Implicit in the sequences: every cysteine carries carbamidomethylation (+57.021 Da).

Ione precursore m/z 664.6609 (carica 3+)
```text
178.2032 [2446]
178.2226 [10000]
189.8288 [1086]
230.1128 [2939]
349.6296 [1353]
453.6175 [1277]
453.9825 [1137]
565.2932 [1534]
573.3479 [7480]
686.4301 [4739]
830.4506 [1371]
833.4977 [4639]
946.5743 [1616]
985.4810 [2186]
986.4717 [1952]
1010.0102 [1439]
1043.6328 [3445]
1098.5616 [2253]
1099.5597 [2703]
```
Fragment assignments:
ion	m/z
y4	573.3479
y5	686.4301
y6	833.4977
y7	946.5743
y8	1043.6328
Candidate sequences:
1) GSNEEDTDTPLFIGK[GG]VR (fairly confident)
Monoisotopic mass: 1990.9596 Da
Error: +0.6 ppm
Bonds covered: 5 of 16
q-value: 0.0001
Protein match: Structural maintenance of chromosomes flexible hinge domain-containing protein 1 (SMCHD1, A6NHR9)
Measured neutral mass: 1990.961 Da

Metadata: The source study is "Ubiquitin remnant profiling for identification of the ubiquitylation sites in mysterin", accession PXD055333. Derived from Homo sapiens. Recorded for this sample: strain: HEK293T; material: cells; genotype: mysterin RING finger and ATPase mutant (H4014N/K2426A/K2775A) overexpression; extract: K-ε-GG ubiquitin remnant peptide enrichment. The proteins were cleaved with trypsin. Instrument: Orbitrap Fusion Lumos (fragmentation by HCD).